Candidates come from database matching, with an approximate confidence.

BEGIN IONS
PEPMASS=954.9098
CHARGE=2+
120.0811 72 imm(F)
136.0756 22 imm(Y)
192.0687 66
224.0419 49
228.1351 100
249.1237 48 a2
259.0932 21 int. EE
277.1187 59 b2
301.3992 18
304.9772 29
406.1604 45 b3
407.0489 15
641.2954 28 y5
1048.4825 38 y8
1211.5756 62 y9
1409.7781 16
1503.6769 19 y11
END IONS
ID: FEEEYYMYLDQNHK (90%)
Formula: C87H117N19O28S
Monoisotopic mass: 1907.8036 Da
Precursor error: +0.7 ppm
Matched intensity: 59%
Bond coverage: 5 of 13
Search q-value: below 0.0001
Organism: Bacillus subtilis
Precursor neutral mass: 1907.805 Da

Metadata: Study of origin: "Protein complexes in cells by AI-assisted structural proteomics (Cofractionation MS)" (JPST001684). The sample originates from Bacillus subtilis subsp. subtilis str. 168. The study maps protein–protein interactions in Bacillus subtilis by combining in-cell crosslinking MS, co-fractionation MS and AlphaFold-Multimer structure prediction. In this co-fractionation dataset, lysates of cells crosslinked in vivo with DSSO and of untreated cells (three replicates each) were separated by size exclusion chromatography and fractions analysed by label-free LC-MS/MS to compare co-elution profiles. Sample details: strain: 168. Digestion of the proteins employed trypsin. Instrument | Q Exactive.